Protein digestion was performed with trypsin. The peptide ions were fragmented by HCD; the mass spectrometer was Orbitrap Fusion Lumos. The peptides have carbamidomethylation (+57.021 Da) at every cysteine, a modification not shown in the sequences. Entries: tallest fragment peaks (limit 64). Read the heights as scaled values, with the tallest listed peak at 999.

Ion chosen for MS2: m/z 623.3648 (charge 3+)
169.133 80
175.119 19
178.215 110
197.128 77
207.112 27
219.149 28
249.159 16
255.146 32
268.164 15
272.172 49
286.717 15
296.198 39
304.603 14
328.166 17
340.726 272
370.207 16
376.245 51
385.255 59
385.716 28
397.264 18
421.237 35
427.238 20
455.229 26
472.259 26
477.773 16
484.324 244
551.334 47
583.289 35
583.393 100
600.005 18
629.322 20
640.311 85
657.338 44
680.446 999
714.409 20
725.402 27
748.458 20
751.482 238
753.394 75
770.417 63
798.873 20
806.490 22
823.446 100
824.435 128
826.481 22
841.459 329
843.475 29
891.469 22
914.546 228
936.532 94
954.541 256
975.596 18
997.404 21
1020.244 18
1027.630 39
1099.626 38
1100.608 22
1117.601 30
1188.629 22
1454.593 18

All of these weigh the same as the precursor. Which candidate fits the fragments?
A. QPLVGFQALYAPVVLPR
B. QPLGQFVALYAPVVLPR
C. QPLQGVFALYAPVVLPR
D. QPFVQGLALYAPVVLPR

D, peptide QPFVQGLALYAPVVLPR. b and y ions that find a matching peak: 16 for A, 16 for B, 16 for C and 18 for D.

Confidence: 0.99
Fragment ions:
PV-CO internal: 169.133
y1: 175.119
PV internal: 197.128
y2-NH3: 255.146
APV internal: 268.164
y2: 272.172
PVV internal: 296.198
y6^2: 340.726
QGLA internal: 370.207
y7^2: 376.245
y3: 385.255
b4-NH3: 455.229
b4: 472.259
y4: 484.324
b5-NH3: 583.289
y5: 583.393
b6-NH3: 640.311
b6: 657.338
y6: 680.446
y14^2: 748.458
y7: 751.482
b7-NH3: 753.394
b7: 770.417
b8-H2O: 823.446
b8-NH3: 824.435
b8: 841.459
y8: 914.546
b9-H2O: 936.532
b9: 954.541
y9: 1027.630
b10: 1117.601